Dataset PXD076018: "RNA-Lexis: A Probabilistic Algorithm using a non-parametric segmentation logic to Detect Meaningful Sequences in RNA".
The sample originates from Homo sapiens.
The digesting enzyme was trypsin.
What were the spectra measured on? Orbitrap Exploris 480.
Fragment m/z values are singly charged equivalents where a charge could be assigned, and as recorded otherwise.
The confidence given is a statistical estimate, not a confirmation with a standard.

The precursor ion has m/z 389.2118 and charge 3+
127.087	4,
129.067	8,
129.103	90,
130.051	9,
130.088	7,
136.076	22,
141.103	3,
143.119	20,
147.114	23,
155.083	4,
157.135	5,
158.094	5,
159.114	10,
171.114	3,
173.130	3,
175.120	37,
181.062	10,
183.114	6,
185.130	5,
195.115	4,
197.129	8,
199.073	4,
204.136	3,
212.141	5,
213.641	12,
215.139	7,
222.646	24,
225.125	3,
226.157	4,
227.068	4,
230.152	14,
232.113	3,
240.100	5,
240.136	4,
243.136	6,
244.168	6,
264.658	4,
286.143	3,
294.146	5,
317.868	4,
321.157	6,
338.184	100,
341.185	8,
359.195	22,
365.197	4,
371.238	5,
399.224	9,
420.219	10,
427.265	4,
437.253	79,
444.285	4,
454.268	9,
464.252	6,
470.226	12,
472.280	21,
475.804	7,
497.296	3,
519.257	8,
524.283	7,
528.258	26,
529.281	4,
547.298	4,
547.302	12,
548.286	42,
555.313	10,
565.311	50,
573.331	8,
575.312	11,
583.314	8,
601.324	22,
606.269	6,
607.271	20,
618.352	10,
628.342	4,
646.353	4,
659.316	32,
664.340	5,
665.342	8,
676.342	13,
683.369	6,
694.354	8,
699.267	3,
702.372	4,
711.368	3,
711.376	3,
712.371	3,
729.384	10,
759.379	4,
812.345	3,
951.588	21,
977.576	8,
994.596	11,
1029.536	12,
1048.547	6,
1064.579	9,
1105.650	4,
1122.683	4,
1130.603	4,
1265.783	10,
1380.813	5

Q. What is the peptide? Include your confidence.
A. {"TKEIEQVYR": "99%"}

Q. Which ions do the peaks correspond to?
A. 136.076 = imm. Y; 158.094 = y1-NH3; 175.120 = y1; 212.141 = b2-H2O; 215.139 = int EI-CO; 225.125 = int EI-H2O; 230.152 = b2; 243.136 = int EI; 321.157 = y2-NH3; 338.184 = y2; 341.185 = b3-H2O; 359.195 = b3; 365.197 = b6(2+); 437.253 = y3; 444.285 = a4; 454.268 = b4-H2O; 472.280 = b4; 524.283 = y8-NH3(2+); 547.302 = y4-H2O; 548.286 = y4-NH3; 565.311 = y4; 573.331 = a5; 583.314 = b5-H2O; 601.324 = b5; 676.342 = y5-H2O; 694.354 = y5; 711.368 = b6-H2O; 729.384 = b6; 1064.579 = y8

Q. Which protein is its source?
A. Periphilin-1 (PPHLN1, Q8NEY8), residues 298 to 306.

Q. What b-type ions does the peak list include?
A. b2, b3, b4, b5 and b6.

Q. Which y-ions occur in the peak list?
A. y1, y2, y3, y4, y5 and y8.